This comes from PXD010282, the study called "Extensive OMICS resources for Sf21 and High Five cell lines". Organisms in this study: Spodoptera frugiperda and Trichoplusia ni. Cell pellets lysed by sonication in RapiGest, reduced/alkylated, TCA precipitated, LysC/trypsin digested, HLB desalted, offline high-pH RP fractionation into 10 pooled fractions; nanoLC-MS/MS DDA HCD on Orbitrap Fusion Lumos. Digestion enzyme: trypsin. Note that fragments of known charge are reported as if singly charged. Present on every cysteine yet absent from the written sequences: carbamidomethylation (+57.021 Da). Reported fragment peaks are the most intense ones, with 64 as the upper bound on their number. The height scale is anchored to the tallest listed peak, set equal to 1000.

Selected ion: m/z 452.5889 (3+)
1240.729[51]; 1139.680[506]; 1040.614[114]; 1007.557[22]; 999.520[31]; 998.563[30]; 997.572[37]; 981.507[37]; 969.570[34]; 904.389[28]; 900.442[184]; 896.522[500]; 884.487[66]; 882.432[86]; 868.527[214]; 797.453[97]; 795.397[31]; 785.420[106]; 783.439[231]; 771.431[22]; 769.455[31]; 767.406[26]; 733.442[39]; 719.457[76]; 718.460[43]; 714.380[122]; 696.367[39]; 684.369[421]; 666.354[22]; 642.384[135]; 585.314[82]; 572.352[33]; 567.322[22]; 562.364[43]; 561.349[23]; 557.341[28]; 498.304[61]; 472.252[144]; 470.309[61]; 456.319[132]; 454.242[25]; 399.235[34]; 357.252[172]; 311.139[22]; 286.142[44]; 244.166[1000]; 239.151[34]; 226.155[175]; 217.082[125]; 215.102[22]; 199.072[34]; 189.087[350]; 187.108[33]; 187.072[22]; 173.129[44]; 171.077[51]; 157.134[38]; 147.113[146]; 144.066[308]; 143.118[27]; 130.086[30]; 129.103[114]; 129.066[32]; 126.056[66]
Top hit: DTVRLEADVLPK - very high
Theoretical neutral mass: 1354.7456 Da
Precursor mass error: -0.6 ppm
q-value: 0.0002
Source protein: Sulfide:quinone oxidoreductase, mitochondrial (LOC113494746, A0A7E5VLC4)
Position in protein: 85-96
Organism: Trichoplusia ni
Precursor neutral mass: 1354.745 Da
Assignments:
| m/z | ion |
|---|---|
| 147.113 | y1 |
| 244.166 | y2 |
| 357.252 | y3 |
| 456.319 | y4 |
| 642.384 | y6 |
| 771.431 | y7 |
| 1040.614 | y9 |
| 1139.680 | y10 |
| 1240.729 | y11 |
| 217.082 | b2 |
| 472.252 | b4 |
| 714.380 | b6 |
| 785.420 | b7 |
| 900.442 | b8 |
| 999.520 | b9 |
| 129.103 | y1-H2O |
| 130.086 | y1-NH3 |
| 226.155 | y2-H2O |
| 199.072 | b2-H2O |
| 454.242 | b4-H2O |
| 567.322 | b5-H2O |
| 696.367 | b6-H2O |
| 767.406 | b7-H2O |
| 882.432 | b8-H2O |
| 981.507 | b9-H2O |
| 189.087 | a2 |
| 187.072 | int AD |
| 187.108 | int DV-CO |
| 215.102 | int DV |
| 286.142 | int ADV |
| 399.235 | int RLE |
| 470.309 | int TVRL |
| 498.304 | int VRLE |